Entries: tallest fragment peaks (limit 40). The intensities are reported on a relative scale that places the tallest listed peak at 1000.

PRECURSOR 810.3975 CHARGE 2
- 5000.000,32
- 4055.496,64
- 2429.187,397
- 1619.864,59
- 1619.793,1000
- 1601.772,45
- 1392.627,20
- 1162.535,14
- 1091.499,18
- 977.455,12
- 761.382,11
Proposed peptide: KVTEANSELTNEER
Est. probability: 90%
Modifications: none
Formula: C65H110N20O28
Calculated monoisotopic mass: 1618.7798 Da
Mass error: +0.4 ppm
Explained intensity: 64%
Bond coverage: 5 of 13
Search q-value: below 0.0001
Observed mass: 1618.780 Da
Stretches of unproven order: K1-V2, T3-E4, S7-E8, L9-R14
Fragment matches: 761.38 = y6; 977.46 = y8; 1091.50 = y9; 1162.54 = y10; 1392.63 = y12; 1619.79 = prec

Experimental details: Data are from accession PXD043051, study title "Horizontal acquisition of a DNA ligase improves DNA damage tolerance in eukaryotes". The analysed material came from Adineta vaga. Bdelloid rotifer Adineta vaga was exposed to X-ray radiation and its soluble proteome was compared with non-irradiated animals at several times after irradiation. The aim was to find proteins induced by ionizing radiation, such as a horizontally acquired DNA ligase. Experimental condition: material: whole animal soluble protein extract. The digesting enzyme was trypsin. Instrument | timsTOF Pro.